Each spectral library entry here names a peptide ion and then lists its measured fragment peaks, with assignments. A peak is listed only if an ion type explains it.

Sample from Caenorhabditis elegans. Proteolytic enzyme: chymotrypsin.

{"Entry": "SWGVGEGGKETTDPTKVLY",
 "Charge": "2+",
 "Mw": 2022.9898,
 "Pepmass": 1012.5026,
 "peakList": [[159.092, 7, "imm(W)"], [171.113, 9, "int(PT-CO)"], [186.124, 8, "int(GK)"], [187.071, 9, "int(GE)"], [199.108, 13, "int(PT)"], [230.150, 15, "int(TK)"], [244.109, 7, "int(WG)"], [246.124, 70, "a2"], [274.119, 68, "b2"], [295.166, 9, "y2"], [309.191, 9, "int(PTK-H2O)"], [327.203, 54, "int(PTK)"], [331.140, 100, "b3"], [372.188, 9, "int(EGGK)"], [426.272, 38, "int(PTKV)"], [522.331, 9, "y4"], [539.357, 21, "int(PTKVL)"], [720.431, 17, "y6"], [969.446, 7, "b10-H2O"], [987.456, 23, "b10"], [1088.498, 11, "b11"], [1171.542, 7, "b12-H2O"], [1189.553, 6, "b12"], [1286.566, 13, "b13-H2O"], [1304.581, 65, "b13"], [1484.675, 11, "b15-H2O"], [1502.685, 13, "b15"], [1594.797, 16, "y15"], [1711.819, 7, "b17-H2O"], [1729.843, 20, "b17"]]}
How sure: near certain